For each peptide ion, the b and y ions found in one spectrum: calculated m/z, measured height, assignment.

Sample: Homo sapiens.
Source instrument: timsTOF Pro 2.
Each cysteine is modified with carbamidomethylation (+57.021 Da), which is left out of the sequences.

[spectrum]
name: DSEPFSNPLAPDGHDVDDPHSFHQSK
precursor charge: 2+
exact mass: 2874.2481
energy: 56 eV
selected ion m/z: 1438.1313
No., mass/charge, norm. int. %, assignment
1, 499.262, 77, y4
2, 663.262, 100, b6
3, 967.474, 69, y8
4, 1082.501, 52, y9
5, 1197.528, 90, y10
6, 1270.559, 27, b12
7, 1605.704, 93, y14

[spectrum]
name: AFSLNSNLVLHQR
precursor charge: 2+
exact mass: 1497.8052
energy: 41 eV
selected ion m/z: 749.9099
No., mass/charge, norm. int. %, assignment
1, 440.236, 50, y3
2, 553.320, 71, y4
3, 652.389, 100, y5
4, 966.548, 72, y8
5, 1059.583, 34, b10

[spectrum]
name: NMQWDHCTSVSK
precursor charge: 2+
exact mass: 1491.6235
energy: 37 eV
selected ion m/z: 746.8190
No., mass/charge, norm. int. %, assignment
1, 234.145, 10, y2
2, 420.245, 54, y4
3, 521.293, 73, y5
4, 560.229, 53, b4
5, 675.255, 71, b5
6, 681.324, 57, y6
7, 812.314, 73, b6
8, 818.383, 100, y7
9, 933.409, 19, y8
10, 972.345, 34, b7
11, 1119.489, 35, y9
12, 1160.425, 45, b9
13, 1247.547, 41, y10
14, 1346.525, 32, b11

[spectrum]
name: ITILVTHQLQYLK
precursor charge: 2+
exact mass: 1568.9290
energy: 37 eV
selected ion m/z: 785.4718
No., mass/charge, norm. int. %, assignment
1, 260.197, 82, y2
2, 328.223, 65, b3
3, 441.307, 73, b4
4, 540.376, 90, b5
5, 551.319, 37, y4
6, 641.423, 50, b6
7, 664.403, 83, y5
8, 792.461, 5, y6
9, 906.541, 53, b8
10, 929.520, 100, y7
11, 1019.625, 60, b9
12, 1030.568, 67, y8
13, 1129.636, 43, y9
14, 1242.720, 46, y10
15, 1310.747, 46, b11
16, 1355.805, 22, y11

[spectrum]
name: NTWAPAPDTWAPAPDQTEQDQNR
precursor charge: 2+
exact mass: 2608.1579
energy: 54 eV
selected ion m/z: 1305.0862
No., mass/charge, norm. int. %, assignment
1, 289.162, 39, y2
2, 402.177, 60, b3
3, 473.214, 100, b4
4, 641.304, 58, b6
5, 789.349, 36, y6
6, 1018.455, 82, y8
7, 1211.548, 55, b11
8, 1230.535, 48, y10
9, 1308.601, 69, b12
10, 1379.638, 51, b13
11, 1398.624, 20, y12
12, 1469.661, 37, y13

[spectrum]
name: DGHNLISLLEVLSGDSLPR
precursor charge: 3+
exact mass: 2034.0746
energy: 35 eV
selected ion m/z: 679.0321
No., mass/charge, norm. int. %, assignment
1, 272.172, 18, y2
2, 310.115, 16, b3
3, 385.256, 24, y3
4, 424.158, 30, b4
5, 425.725, 24, b8(2+)
6, 472.264, 13, y9(2+)
7, 472.288, 32, y4
8, 482.267, 20, b9(2+)
9, 536.785, 27, y10(2+)
10, 537.242, 28, b5
11, 546.788, 66, b10(2+)
12, 587.315, 29, y5
13, 596.322, 19, b11(2+)
14, 644.336, 89, y6
15, 649.869, 20, y12(2+)
16, 650.326, 74, b6
17, 731.368, 100, y7
18, 737.358, 20, b7
19, 844.452, 33, y8
20, 850.442, 70, b8
21, 943.521, 18, y9
22, 963.526, 17, b9
23, 1072.563, 22, y10
24, 1092.568, 19, b10
25, 1185.647, 6, y11
26, 1191.637, 12, b11

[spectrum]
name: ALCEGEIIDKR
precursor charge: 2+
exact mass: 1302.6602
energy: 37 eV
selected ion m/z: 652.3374
No., mass/charge, norm. int. %, assignment
1, 303.214, 61, y2
2, 418.241, 100, y3
3, 531.325, 15, y4
4, 644.409, 61, y5
5, 773.452, 75, y6
6, 830.473, 59, y7
7, 959.516, 9, y8
8, 1119.546, 33, y9

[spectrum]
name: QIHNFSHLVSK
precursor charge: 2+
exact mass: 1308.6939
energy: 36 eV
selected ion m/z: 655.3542
No., mass/charge, norm. int. %, assignment
1, 234.145, 78, y2
2, 333.213, 21, y3
3, 379.209, 42, b3
4, 446.297, 46, y4
5, 583.356, 64, y5
6, 640.320, 57, b5
7, 670.388, 34, y6
8, 727.352, 76, b6
9, 817.457, 52, y7
10, 931.500, 100, y8
11, 977.495, 24, b8
12, 1068.558, 71, y9
13, 1163.596, 40, b10